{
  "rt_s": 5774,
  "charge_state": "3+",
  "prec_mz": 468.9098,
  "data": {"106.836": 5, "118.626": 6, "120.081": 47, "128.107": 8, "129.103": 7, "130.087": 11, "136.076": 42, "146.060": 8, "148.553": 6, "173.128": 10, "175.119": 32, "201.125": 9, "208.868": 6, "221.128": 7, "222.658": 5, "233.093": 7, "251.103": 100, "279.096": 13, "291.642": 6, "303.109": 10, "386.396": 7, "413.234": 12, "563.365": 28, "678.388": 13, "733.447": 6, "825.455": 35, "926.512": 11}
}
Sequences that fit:
1) DYVTTFDFLKR - secure
Molecular formula: C66H97N15O19; Calculated mass: 1403.7085 Da; Mass error: -0.7 ppm; Intensity explained: 77%; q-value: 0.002; Residues whose order the peaks leave open: D1-Y2, V3-T4, F8-K10
Annotated peaks: {"a2": 251.103, "imm(F)": 120.081, "imm(Y)": 136.076, "y6": 825.455, "y1": 175.119, "y4": 563.365, "y5": 678.388, "b2": 279.096, "y6++": 413.234, "y7": 926.512, "VT-CO internal": 173.128, "VT internal": 201.125}

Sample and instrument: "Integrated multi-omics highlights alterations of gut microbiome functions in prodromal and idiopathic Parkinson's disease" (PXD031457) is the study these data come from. Conditions of this sample: organism: human gut metagenome; material: feces. Proteolysis was carried out with trypsin. Mass spectrometer: Q Exactive HF.